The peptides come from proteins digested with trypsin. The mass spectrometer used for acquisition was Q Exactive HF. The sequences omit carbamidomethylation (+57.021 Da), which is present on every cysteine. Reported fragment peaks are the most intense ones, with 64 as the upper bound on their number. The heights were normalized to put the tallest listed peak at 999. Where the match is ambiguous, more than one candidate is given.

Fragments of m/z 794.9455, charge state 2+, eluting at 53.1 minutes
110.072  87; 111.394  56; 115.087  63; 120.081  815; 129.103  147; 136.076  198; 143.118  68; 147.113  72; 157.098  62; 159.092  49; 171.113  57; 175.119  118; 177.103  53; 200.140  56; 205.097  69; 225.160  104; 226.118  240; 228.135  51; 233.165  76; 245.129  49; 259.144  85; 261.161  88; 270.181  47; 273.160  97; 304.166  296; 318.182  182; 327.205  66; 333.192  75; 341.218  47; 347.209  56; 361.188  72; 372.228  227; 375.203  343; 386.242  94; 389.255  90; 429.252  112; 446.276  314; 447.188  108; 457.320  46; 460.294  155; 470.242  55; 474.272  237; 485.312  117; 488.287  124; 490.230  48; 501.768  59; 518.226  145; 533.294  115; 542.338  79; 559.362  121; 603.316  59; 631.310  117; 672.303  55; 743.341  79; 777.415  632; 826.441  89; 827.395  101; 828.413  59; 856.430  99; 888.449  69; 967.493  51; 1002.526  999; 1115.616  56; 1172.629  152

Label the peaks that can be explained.
147.11 [y1 +K], 533.29 [y5], 777.42 [y7 +PF], 1002.53 [y9 +PQ], 501.77 [y9^2], 1115.62 [y10 +I], 1172.63 [y11 +G], 157.10 [b2 +VG], 304.17 [b3 +F], 474.27 [b5 +LG], 888.45 [y8-17], 129.10 [a2], 446.28 [a5], 143.12 [int LG-28], 171.11 [int LG], 177.10 [int GF-28], 205.10 [int GF], 226.12 [int PQ], 233.17 [int FL-28], 245.13 [int PF], 261.16 [int FL], 318.18 [int GFL], 375.20 [int GFLG], 447.19 [int PFSD], 470.24 [int PQPF], 518.23 [int PFSDA], 631.31 [int PFSDAI], 672.30 [int PQPFSD], 120.08 [immonium F]

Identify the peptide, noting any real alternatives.
VGFLGIPQPFSDAIK, 0.99

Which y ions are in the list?
y1, y5, y7, y9, y10 and y11.

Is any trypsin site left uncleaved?
Zero missed sites.

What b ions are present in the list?
b2, b3 and b5.

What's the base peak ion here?
m/z 1002.526 is assigned as y9, that is, the last 9 residues (PQPFSDAIK), charge 1+.